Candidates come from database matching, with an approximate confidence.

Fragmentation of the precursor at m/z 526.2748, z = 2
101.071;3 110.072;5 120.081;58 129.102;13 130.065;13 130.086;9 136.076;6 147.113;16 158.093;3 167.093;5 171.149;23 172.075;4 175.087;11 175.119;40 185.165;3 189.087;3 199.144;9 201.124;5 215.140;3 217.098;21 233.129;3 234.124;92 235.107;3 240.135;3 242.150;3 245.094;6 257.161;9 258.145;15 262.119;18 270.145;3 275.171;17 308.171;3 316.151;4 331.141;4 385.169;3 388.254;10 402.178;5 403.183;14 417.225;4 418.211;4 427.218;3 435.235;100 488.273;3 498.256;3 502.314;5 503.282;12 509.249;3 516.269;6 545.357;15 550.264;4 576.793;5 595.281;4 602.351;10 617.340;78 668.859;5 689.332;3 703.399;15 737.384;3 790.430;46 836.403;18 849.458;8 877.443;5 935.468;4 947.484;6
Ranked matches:
1. NFSTVDIQK, high, 99%
PTMs: none
Elemental formula: C46H74N12O16
Calculated monoisotopic mass: 1050.5346 Da
Precursor error: +0.4 ppm
Intensity explained: 44%
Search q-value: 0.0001
Species: Mus musculus
Precursor neutral mass: 1050.535 Da
Peak labels: imm Q = 101.07; imm F = 120.08; y1-H2O = 129.10; y1-NH3 = 130.09; y1 = 147.11; a2 = 234.12; b2-NH3 = 245.09; y2-H2O = 257.16; y2-NH3 = 258.15; b2 = 262.12; y2 = 275.17; internal TVD = 316.15; b3-H2O = 331.14; y3 = 388.25; internal STVD = 403.18; y4 = 503.28; y5 = 602.35; y6 = 703.40; y7 = 790.43
Apparently also in the isolation window: VVFRDPYR/2 at m/z 526.29, with y1 = 175.12; b2 = 199.14; y3 = 435.24; b4 = 502.31; y4 = 550.26; b5 = 617.34

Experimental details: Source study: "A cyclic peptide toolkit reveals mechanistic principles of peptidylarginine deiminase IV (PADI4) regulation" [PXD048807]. The origin of the sample is Mus musculus. Experimental condition: strain: E14 mouse embryonic stem cells; material: cell lysate; genotype: stable expression of human PADI4; extract: cyclic peptide pull-down. Digestion of the proteins employed trypsin. The spectra come from Q Exactive, and fragmentation was by HCD.